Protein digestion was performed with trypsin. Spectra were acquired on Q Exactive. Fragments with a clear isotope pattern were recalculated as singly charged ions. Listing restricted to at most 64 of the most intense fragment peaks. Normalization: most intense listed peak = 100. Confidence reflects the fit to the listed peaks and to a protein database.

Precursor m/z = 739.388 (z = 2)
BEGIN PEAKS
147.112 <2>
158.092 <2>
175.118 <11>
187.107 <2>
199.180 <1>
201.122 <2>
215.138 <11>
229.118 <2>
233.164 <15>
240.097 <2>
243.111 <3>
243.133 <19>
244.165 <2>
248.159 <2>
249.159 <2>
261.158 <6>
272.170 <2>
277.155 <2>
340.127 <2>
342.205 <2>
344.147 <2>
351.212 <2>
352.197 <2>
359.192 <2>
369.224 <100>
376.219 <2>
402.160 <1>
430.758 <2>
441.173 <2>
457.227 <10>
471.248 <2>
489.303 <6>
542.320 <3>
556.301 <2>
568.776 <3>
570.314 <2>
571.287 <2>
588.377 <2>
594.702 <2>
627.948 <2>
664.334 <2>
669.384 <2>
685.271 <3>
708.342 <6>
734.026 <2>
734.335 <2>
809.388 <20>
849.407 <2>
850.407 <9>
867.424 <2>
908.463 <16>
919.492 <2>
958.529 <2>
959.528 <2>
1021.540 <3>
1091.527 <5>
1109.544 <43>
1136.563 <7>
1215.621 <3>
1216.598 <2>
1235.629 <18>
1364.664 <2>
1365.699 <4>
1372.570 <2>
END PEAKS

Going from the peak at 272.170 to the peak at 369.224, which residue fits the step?
Between the peaks lies a gap of 97.054, matching proline (P), for which the residue mass is 97.053.

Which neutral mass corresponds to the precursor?
1476.761 Da, calculated as (m/z − 1.00728) × 2.

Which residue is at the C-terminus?
R (arginine).

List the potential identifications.
IEVDLVTHSDPPR
Posterior probability: 0.99

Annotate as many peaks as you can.
y3+ 369.224 | b10+ 1109.544 | y7+ 809.388 | b2+ 243.133 | y11+ 1235.629 | y8+ 908.463 | y1+ 175.118 | a2+ 215.138 | b4+ 457.227 | y10+ 1136.563 | y6+ 708.342 | b10-H2O+ 1091.527 | a5+ 542.320 | y9+ 1021.540 | b5+ 570.314 | internal THSD 441.173 | internal EV 229.118 | y12+ 1364.664 | y3-NH3+ 352.197 | y2+ 272.170 | y5+ 571.287 | b6+ 669.384 | internal EVD 344.147 | y3-H2O+ 351.212 | b3+ 342.205 | y1-NH3+ 158.092 | internal VT 201.122